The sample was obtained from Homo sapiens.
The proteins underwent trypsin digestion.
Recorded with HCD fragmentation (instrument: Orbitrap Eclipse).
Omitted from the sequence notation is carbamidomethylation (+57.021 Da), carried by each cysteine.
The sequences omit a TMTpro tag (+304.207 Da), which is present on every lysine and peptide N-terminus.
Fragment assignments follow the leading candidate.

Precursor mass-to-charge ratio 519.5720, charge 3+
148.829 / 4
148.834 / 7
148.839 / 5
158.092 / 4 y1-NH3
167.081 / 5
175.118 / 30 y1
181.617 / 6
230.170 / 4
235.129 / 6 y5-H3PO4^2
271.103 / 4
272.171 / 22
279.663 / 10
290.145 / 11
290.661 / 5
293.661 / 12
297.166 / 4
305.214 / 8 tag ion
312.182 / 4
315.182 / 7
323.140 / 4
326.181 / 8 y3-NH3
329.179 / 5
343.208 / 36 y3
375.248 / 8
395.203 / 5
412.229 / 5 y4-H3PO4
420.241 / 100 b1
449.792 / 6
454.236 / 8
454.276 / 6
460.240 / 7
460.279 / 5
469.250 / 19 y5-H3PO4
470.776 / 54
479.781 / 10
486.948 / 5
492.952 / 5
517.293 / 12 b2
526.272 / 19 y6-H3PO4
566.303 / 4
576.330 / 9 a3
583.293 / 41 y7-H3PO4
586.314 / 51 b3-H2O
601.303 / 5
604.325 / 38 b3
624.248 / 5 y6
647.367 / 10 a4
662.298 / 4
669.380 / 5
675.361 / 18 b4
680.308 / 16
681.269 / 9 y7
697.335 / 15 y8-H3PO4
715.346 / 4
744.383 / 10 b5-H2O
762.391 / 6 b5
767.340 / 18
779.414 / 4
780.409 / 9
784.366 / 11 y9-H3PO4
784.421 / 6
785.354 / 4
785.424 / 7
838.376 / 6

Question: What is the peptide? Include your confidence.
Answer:
1. DPSASNGGGS(ph)PAR | 99%

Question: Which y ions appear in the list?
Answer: y1, y3, y6 and y7.

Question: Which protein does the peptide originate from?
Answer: Vinexin (SORBS3, O60504), residues 364 to 376.

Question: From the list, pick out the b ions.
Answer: b1, b2, b3, b4 and b5.

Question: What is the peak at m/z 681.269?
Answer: Peak at m/z 681.269, assigned y7: the last 7 residues (GGGSPAR), charge 1+.